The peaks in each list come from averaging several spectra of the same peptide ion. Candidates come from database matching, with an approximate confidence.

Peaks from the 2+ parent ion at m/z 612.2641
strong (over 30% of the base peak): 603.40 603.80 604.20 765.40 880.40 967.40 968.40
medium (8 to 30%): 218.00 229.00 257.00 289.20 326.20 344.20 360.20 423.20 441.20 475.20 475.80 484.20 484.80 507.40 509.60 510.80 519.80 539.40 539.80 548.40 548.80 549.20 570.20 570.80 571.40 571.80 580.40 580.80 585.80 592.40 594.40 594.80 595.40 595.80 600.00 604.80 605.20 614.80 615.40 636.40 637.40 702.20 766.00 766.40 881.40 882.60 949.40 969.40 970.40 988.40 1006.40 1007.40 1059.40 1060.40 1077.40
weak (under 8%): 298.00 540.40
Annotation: 289.20 (y3), 360.20 (y4), 507.40 (y5), 636.40 (y6), 765.40 (y7), 880.40 (y8), 967.40 (y9), 484.20 (y9^2+), 519.80 (y10^2+), 548.40 (y11^2+), 257.00 (b4), 344.20 (b5), 1006.40 (b11), 1077.40 (b12), 949.40 (y9-H2O), 326.20 (b5-H2O), 441.20 (b6-H2O), 570.20 (b7-H2O), 988.40 (b11-H2O), 1059.40 (b12-H2O), 603.40 (parent-H2O^2+), 637.40 (y6 isotope), 881.40 (y8 isotope), 968.40 (y9 isotope), 1007.40 (b11 isotope), 1060.40 (b12-H2O isotope)
Leading candidate: GAGASDEEM(ox)AAAK
Conf.: firm
Modifications: oxidation on M9
Explained intensity: 51%
Cleavages seen: 11 of 12
Stretches of unproven order: G1-A2

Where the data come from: Sampled organism(s): Danio rerio. Fragment ions were generated by CID. Fragment tolerance: 0.5 m/z.